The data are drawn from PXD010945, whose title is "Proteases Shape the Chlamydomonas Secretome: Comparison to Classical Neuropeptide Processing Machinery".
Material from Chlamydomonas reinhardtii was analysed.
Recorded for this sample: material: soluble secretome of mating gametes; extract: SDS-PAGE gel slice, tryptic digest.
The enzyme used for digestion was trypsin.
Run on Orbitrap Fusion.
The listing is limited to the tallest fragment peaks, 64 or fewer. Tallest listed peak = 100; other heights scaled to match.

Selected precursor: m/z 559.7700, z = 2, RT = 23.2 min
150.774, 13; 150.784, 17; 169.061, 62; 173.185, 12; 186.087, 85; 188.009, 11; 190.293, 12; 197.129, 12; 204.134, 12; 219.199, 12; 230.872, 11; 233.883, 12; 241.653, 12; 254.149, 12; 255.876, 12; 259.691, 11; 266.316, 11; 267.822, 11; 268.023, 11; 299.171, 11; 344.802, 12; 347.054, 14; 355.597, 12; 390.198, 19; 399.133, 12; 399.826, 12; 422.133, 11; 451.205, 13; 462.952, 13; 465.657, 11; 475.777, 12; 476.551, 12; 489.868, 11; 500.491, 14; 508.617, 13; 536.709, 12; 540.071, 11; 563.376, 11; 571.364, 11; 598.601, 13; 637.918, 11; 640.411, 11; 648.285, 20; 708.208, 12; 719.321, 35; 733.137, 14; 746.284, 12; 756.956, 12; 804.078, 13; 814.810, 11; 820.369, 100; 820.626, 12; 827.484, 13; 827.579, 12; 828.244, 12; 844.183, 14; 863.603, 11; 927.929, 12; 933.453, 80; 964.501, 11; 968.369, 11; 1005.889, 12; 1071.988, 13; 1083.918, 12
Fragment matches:
b2-NH3: 169.061
b2: 186.087
y2: 204.134
b3: 299.171
y4: 390.198
y6: 648.285
y7: 719.321
y8: 820.369
y9: 933.453
Possible peptides:
#1 GQLTAEEGEGK | 99%
Monoisotopic mass: 1117.5251 Da
Precursor error: +0.3 ppm
Backbone bonds with an ion: 6 of 10
Residues the ladder does not order: G1-Q2, G8-E9, G10-K11